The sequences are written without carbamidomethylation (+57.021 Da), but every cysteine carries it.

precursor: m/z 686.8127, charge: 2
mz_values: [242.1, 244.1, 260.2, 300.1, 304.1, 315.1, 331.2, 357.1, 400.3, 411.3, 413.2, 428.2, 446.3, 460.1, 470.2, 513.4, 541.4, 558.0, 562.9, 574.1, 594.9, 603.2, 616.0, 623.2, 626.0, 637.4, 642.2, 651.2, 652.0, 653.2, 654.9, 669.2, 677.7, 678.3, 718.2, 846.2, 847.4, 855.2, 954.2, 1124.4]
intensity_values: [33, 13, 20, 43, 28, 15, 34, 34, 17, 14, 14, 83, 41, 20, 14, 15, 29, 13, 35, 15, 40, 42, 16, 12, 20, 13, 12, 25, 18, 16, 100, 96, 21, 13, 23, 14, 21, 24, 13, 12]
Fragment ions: 304.1 y2 +ER, 603.2 y5 +GIE, 718.2 y6 +D, 855.2 y7 +H, 428.2 y7(2+), 594.9 y10(2+) +GM(ox)E, 651.2 y11(2+) +L, 242.1 b3 +ALG, 642.2 y11-H2O(2+), 677.7 p-H2O(2+)
Possible sequences:
1) ALGM(ox)EHDGIEER (0.99)
Mods: oxidation on M4
Molecular formula: C55H89N17O22S
Error: +1.4 ppm
Intensity explained: 31%
Cleavages seen: 7 of 11
Protein match: Alpha-galactosidase (melA, O34645)
Observed mass: 1371.611 Da

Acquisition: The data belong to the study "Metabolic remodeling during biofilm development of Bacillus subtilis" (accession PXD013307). In terms of species, the sample is from Bacillus subtilis subsp. subtilis NCIB 3610 = ATCC 6051 = DSM 10. Sample conditions: strain: NCIB 3610; material: pellicle biofilm cells; time: 32 h. Protein digestion was performed with trypsin. MS/MS fragmentation: HCD. The fragment scans are low resolution (about ±0.5 m/z).